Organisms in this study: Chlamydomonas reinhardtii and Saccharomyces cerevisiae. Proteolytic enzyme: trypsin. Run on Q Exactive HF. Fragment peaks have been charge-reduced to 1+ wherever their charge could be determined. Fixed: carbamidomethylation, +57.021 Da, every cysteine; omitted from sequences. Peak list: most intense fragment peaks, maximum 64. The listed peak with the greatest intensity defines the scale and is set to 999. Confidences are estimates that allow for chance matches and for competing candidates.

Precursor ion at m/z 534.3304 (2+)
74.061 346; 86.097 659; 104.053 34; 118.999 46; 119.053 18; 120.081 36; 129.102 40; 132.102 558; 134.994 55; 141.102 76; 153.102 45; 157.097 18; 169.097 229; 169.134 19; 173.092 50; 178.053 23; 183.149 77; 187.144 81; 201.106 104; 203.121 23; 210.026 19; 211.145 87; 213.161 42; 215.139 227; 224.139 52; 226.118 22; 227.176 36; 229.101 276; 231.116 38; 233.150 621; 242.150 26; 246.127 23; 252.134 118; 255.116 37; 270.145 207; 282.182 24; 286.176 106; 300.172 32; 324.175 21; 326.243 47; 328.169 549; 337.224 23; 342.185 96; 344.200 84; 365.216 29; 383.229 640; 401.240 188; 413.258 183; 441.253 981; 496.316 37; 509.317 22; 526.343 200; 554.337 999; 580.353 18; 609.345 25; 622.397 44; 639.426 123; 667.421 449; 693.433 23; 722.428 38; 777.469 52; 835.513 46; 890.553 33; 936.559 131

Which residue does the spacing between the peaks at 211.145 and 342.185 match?
Observed 131.040, residue mass 131.040, matched to methionine (M).

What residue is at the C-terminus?
It is leucine or isoleucine (L/I).

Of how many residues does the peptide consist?
The peptide has 10 residues.

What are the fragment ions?
y1 +L = 132.102; y2 +T = 233.150; y4 +PA = 401.240; b2 +IP = 211.145; b3 +M = 342.185; b4 +V = 441.253; b5 +L = 554.337; b6 +I = 667.421; b8 +PA = 835.513; b9 +T = 936.559; y2-H2O = 215.139; y3-H2O = 286.176; y4-H2O = 383.229; y5-H2O = 496.316; b3-H2O = 324.175; a2 = 183.149; a4 = 413.258; a5 = 526.343; a6 = 639.426; internal PA-CO = 141.102; internal PA = 169.097; internal AT = 173.092; internal PM-CO = 201.106; internal MV-CO = 203.121; internal VL = 213.161; internal LI = 227.176; internal PM = 229.101; internal MV = 231.116; internal PAT-H2O = 252.134; internal PAT = 270.145; internal IPA = 282.182; internal VLI = 326.243; internal PMV = 328.169; internal MVL = 344.200; Imm-T = 74.061; Imm-L/I = 86.097; Imm-M = 104.053

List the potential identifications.
IPMVLIPATL
Estimated confidence: secure, 99%
Could also be: none found

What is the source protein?
ATP-dependent 6-phosphofructokinase subunit beta (PFK2, P16862, Saccharomyces cerevisiae), residues 708 to 717.

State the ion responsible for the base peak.
The peak at m/z 554.337 is b5: the first 5 residues (IPMVL), charge 1+.

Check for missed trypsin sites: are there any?
Missed sites: 0.

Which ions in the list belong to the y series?
y1, y2 and y4.